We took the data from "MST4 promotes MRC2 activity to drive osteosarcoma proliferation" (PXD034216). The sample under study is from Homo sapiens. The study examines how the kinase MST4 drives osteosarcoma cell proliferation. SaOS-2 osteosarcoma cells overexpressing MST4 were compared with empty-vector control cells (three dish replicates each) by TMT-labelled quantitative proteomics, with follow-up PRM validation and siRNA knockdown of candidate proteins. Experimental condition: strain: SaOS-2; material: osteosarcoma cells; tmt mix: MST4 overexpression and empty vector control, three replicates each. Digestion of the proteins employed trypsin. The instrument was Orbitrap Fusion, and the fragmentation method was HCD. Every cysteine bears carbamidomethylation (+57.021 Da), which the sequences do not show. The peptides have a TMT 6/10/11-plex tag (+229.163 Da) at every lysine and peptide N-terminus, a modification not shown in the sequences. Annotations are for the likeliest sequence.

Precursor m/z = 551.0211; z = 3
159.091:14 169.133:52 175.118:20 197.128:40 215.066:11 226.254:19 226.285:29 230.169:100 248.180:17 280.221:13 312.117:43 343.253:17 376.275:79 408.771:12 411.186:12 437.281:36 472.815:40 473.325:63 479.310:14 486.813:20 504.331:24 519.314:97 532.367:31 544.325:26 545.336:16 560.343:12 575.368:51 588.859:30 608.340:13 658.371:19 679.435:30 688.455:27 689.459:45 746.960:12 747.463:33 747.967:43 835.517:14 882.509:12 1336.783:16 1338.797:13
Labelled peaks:
m/z 230.169: cleaved tag
m/z 376.275: y1
m/z 408.771: b3++
m/z 437.281: b4++
m/z 486.813: b5++
m/z 532.367: y3
m/z 545.336: parent-NH3+++
m/z 560.343: b6++
m/z 588.859: b7++
m/z 679.435: y4
m/z 835.517: y6
Assignment: KQTGVFGVK, probability 0.99
Elemental formula: C68[13C]12H134N15[15N]3O18
Theoretical neutral mass: 1650.0437 Da
Mass error: -1.4 ppm
Explained intensity: 31%
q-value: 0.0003
Observed mass: 1650.041 Da
Order not shown by the fragments: K1-T3